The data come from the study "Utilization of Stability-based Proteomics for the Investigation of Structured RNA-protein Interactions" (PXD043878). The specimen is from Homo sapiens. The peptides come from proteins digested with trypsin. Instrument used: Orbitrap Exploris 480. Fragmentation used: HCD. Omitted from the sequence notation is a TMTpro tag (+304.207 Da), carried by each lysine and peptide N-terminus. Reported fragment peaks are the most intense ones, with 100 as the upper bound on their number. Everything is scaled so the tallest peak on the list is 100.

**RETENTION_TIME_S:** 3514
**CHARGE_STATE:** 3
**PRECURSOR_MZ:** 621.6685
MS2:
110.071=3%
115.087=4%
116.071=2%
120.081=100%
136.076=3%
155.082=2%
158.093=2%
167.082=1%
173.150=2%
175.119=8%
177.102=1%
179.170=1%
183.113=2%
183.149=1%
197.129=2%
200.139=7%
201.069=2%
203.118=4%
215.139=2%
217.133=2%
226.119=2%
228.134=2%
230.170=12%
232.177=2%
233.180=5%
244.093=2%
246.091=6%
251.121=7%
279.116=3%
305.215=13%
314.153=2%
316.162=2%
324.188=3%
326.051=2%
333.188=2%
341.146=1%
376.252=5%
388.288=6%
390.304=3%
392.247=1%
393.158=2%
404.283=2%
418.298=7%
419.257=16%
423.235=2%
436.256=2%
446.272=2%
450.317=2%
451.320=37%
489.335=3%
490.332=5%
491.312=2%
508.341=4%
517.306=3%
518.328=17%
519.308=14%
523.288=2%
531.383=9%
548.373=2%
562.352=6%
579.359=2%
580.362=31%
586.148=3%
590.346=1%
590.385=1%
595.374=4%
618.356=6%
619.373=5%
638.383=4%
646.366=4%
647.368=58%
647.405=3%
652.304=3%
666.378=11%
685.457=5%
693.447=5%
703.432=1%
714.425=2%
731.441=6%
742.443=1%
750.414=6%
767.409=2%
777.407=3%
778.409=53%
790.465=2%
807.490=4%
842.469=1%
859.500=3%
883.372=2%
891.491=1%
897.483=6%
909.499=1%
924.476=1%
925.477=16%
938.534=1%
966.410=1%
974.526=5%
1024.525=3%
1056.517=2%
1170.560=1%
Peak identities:
y1 +K	451.32
y2 +E	580.36
y3 +I	693.45
y4 +N	807.49
y5 +M	938.53
b1 +N	419.26
b2 +V	518.33
b3 +E	647.37
b4 +M	778.41
b5 +F	925.48
b6 +M	1056.52
b7 +N	1170.56
y2-H2O	562.35
y4-NH3	790.47
a2	490.33
a3	619.37
a4	750.41
a5	897.48
internal NI-CO	200.14
internal NI	228.13
internal MN	246.09
internal MF-CO	251.12
internal MF	279.12
internal FMN	393.16
imm. F	120.08
cleaved tag	305.22
Assignment: NVEMFMNIEK (high, 99%)
Intensity explained: 64%
Bond coverage: 9 of 9
Protein: SWI/SNF complex subunit SMARCC1 (SMARCC1, Q92922)
Residues: 148-157
Precursor neutral mass: 1861.984 Da
Order not shown by the fragments: none